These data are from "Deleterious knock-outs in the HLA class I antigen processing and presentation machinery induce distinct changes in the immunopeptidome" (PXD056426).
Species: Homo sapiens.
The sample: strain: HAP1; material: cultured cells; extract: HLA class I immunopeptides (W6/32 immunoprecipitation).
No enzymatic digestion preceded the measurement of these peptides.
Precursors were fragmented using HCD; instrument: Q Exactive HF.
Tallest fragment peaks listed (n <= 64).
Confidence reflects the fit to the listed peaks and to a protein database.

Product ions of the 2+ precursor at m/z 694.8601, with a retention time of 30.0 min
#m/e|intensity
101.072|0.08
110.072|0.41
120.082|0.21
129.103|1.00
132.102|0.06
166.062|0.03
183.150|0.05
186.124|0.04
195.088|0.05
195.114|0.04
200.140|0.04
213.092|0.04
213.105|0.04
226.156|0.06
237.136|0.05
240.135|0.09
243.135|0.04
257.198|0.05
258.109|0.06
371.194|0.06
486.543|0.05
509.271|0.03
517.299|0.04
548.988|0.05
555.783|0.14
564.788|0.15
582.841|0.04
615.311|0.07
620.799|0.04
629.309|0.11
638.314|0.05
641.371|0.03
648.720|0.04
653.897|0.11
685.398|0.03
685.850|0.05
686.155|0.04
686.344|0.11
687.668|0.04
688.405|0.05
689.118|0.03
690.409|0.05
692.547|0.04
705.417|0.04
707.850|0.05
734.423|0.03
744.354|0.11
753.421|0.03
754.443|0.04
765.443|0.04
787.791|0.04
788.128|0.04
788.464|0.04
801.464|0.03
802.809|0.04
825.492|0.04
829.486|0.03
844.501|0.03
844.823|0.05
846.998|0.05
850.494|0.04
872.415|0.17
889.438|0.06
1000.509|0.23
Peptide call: RELSEEQKQEI - 99%
Molecular formula: C57H97N17O23 | Calculated mass: 1387.6943 Da | Precursor mass error: +8.1 ppm | Intensity explained: 29% | Backbone bonds with an ion: 6 of 10 | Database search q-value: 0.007 | Protein: Centrin-3 (CETN3, O15182) | Location: 20-30 | Observed mass: 1387.706 Da | Residues whose order the peaks leave open: R1-E5
Fragment assignments: 101.072: Imm-Q | 132.102: y1 | 243.135: y2-H2O | 371.194: y3-H2O | 517.299: y4 | 555.783: b9-H2O^2 | 564.788: b9^2 | 615.311: b5 | 620.799: b10-NH3^2 | 629.309: b10^2 | 685.850: precursor-H2O^2 | 686.344: precursor-NH3^2 | 744.354: b6 | 872.415: b7 | 1000.509: b8